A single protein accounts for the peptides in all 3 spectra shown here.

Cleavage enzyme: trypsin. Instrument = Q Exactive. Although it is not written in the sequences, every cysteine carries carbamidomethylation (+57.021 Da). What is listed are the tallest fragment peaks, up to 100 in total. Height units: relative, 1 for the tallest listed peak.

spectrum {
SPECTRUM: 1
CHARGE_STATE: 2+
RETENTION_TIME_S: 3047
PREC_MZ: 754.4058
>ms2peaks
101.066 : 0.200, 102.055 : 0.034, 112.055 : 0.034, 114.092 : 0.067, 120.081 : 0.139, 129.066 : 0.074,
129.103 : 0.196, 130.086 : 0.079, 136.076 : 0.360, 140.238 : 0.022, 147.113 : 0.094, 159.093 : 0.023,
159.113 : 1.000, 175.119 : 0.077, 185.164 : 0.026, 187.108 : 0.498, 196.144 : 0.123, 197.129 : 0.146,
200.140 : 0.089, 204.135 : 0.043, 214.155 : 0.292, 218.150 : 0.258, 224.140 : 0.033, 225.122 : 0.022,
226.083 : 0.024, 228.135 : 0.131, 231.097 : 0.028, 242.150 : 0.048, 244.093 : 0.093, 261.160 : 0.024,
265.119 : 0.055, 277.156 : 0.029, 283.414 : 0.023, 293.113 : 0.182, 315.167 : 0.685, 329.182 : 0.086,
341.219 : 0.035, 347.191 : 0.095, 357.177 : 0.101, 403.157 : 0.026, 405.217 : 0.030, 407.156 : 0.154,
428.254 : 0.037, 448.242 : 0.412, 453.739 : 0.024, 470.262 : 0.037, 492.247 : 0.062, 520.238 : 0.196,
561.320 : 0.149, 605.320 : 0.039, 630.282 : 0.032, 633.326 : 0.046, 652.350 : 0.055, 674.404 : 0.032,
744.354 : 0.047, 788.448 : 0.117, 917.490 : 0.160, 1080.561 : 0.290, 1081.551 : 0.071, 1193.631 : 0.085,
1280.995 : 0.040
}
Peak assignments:
y1 +K 147.113
y2 +A 218.150
y3 +E 347.191
y4 +T 448.242
y5 +I 561.320
y6 +L 674.404
y7 +N 788.448
y8 +E 917.490
y9 +Y 1080.561
y10 +I 1193.631
b2 +SV 187.108
b3 +Q 315.167
b4 +I 428.254
y1-H2O 129.103
y1-NH3 130.086
y2-H2O 200.140
y3-H2O 329.182
y11-H2O²⁺ 652.350
a2 159.113
int. QI-CO 214.155
int. EN-H2O 226.083
int. VQ 228.135
int. TE 231.097
int. QI 242.150
int. EN 244.093
int. YE-CO 265.119
int. IY 277.156
int. YE 293.113
int. VQI 341.219
int. ENL 357.177
int. YEN 407.156
int. ENLI 470.262
int. IYEN 520.238
imm. E 102.055
imm. Y 136.076
Assignment: SVQIYENLITEAK
Estimated confidence: confident, 99%

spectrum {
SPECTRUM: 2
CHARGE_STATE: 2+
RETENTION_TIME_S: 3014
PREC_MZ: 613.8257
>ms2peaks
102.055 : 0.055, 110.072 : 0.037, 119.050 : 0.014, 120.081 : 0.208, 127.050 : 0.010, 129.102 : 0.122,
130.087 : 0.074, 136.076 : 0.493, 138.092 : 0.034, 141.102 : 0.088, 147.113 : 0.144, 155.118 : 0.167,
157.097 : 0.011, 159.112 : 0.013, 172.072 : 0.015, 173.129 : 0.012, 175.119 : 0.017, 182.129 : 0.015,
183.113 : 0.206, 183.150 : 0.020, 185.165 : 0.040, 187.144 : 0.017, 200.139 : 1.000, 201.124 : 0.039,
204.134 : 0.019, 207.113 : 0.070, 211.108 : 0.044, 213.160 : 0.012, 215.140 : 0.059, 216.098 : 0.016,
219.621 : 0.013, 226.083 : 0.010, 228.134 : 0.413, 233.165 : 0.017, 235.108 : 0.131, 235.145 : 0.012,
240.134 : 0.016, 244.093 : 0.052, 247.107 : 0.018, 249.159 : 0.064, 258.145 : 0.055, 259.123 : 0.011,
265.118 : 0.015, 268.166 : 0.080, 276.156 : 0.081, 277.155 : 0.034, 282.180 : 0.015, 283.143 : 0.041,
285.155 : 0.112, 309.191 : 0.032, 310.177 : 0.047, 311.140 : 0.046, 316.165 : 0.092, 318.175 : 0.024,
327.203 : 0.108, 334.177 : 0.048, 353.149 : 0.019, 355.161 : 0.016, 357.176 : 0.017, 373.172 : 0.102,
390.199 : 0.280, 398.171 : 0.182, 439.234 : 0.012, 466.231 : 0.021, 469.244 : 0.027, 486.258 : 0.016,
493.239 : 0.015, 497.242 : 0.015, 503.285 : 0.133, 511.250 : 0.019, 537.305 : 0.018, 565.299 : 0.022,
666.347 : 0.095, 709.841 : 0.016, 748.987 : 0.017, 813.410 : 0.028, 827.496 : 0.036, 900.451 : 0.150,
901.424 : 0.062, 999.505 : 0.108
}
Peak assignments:
y1 +K 147.113
y2 +E 276.156
y3 +N 390.199
y4 +I 503.285
y5 +Y 666.347
y6 +F 813.410
y7 +S 900.451
b2 +NL 228.134
b3 +V 327.203
y1-H2O 129.102
y1-NH3 130.087
y2-H2O 258.145
y3-NH3 373.172
y4-NH3 486.258
b2-NH3 211.108
b3-H2O 309.191
b3-NH3 310.177
a2 200.139
int. LV-CO 185.165
int. SF-CO 207.113
int. LV 213.160
int. NE-CO 216.098
int. NE-H2O 226.083
int. SF 235.108
int. NE 244.093
int. YI-CO 249.159
int. YI 277.155
int. FY-CO 283.143
int. FY 311.140
int. VSF-H2O 316.165
int. VSF 334.177
int. INE 357.176
int. SFY 398.171
int. VSFY 497.242
imm. E 102.055
imm. F 120.081
imm. Y 136.076
Assignment: NLVSFYINEK
Estimated confidence: confident, 99%

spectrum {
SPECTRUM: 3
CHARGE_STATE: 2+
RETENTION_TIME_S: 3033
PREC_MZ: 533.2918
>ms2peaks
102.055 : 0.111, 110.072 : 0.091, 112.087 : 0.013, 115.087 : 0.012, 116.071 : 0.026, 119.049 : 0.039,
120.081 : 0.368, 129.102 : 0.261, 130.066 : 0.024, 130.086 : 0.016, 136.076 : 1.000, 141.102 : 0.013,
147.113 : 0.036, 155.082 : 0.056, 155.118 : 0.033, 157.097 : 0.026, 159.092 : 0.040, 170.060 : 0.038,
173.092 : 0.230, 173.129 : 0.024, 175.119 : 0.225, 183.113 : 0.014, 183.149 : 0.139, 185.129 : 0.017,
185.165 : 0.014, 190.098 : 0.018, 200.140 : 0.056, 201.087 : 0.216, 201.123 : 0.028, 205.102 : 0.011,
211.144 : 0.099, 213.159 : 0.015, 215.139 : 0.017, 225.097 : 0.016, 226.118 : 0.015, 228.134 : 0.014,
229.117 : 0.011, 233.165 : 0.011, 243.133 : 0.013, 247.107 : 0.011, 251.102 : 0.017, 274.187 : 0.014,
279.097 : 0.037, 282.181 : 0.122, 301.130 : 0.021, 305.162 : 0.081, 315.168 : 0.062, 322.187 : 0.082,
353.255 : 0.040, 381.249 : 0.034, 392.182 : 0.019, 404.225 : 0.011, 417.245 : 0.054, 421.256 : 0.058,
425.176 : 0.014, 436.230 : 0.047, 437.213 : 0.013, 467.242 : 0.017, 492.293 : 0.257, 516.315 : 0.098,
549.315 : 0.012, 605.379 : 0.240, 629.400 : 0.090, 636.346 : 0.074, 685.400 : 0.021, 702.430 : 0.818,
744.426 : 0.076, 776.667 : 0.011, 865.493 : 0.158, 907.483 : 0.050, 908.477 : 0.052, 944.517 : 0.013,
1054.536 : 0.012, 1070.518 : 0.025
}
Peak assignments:
y1 +R 175.119
y2 +F 322.187
y3 +V 421.256
y4 +A 492.293
y5 +L 605.379
y6 +P 702.430
y7 +Y 865.493
b2 +AE 201.087
y2-NH3 305.162
y3-NH3 404.225
y6-NH3 685.400
a2 173.092
int. PL-CO 183.149
int. LA 185.129
int. PL 211.144
int. PLA 282.181
int. PLAV 381.249
imm. E 102.055
imm. R-NH3 112.087
imm. F 120.081
imm. Y 136.076
Assignment: AEYPLAVFR
Estimated confidence: confident, 99%
Probable second peptide in the scan: GVYDLVLER (2+, m/z 532.29): b2 157.097, y3 417.245, y4 516.315, y5 629.400, y6 744.426, y7 907.483

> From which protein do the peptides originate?
NADH dehydrogenase (Quinone) (TPE_0918, S6A890, Treponema pedis).

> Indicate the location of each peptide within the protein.
SVQIYENLITEAK (13-25), AEYPLAVFR (228-236), NLVSFYINEK (528-537).

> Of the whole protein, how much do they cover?
32 of its 586 residues (5%).